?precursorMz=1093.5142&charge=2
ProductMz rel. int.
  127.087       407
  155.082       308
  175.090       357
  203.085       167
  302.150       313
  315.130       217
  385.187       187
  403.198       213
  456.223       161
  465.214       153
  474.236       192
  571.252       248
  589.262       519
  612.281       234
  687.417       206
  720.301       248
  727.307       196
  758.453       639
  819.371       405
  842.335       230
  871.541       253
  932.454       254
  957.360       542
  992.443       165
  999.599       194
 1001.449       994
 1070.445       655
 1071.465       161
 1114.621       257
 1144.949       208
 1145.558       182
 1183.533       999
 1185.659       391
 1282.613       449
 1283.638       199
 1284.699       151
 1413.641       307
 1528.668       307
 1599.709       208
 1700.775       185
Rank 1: IAPGFTADMVLLDDDFNTCK
Confidence: 99%
Modifications: none | Calculated mass: 2185.0071 Da | Bonds covered: 12 of 19 | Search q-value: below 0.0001 | Precursor neutral mass: 2185.014 Da | Order taken from the database: I1-A2, P3-T6, N17-K20
Assigned peaks: 127.09 [int. PG-CO], 155.08 [int. PG], 302.15 [int. PGF], 403.20 [int. PGFT], 465.21 [y4], 474.24 [int. PGFTA], 589.26 [int. PGFTAD], 612.28 [y5], 727.31 [y6], 842.34 [y7], 957.36 [y8], 992.44 [y18-H2O 2+], 1001.45 [y18 2+], 1070.45 [y9], 1183.53 [y10], 1282.61 [y11], 1413.64 [y12], 1528.67 [y13], 1599.71 [y14]

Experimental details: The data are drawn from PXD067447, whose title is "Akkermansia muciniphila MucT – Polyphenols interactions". Species: Akkermansia muciniphila ATCC BAA-835. Sample conditions: strain: MucT (ATCC BAA-835); material: cells; medium: basal medium; treatment: vehicle control; time: 21 h. The proteins underwent trypsin digestion. Spectra from Orbitrap Exploris 480, fragmentation method HCD.